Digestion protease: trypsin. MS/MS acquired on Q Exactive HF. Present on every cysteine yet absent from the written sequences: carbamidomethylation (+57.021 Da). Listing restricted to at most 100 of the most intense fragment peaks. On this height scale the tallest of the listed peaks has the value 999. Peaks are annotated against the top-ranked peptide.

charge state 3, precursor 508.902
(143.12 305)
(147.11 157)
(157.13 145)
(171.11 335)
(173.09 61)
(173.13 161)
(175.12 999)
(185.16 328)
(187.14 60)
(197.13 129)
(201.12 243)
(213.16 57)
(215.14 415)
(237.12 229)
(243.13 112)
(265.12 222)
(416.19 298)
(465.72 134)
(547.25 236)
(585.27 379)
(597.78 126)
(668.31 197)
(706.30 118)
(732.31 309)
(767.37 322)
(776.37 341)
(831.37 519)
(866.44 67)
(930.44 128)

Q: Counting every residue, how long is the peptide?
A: The peptide has 13 residues.

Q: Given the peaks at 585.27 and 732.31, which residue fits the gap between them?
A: Here the gap is 147.04, a match for methionine (M) with oxidation with its residue mass of 147.04.

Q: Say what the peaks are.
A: 143.12 = a2 | 171.11 = b2 | 175.12 = y1 | 237.12 = TY-CO internal | 265.12 = TY internal | 416.19 = y7++ | 465.72 = y8++ | 547.25 = y9++ | 585.27 = y5 | 597.78 = y10++ | 668.31 = y6-CH4SO | 706.30 = y12++ | 732.31 = y6 | 767.37 = y7-CH4SO | 831.37 = y7 | 866.44 = y8-CH4SO | 930.44 = y8

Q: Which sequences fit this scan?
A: LGCTYVVM[+15.9949]GHSER 0.99

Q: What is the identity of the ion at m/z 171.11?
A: The peak at m/z 171.11 is the ion b2, which here means the first 2 residues (LG), charge 1+.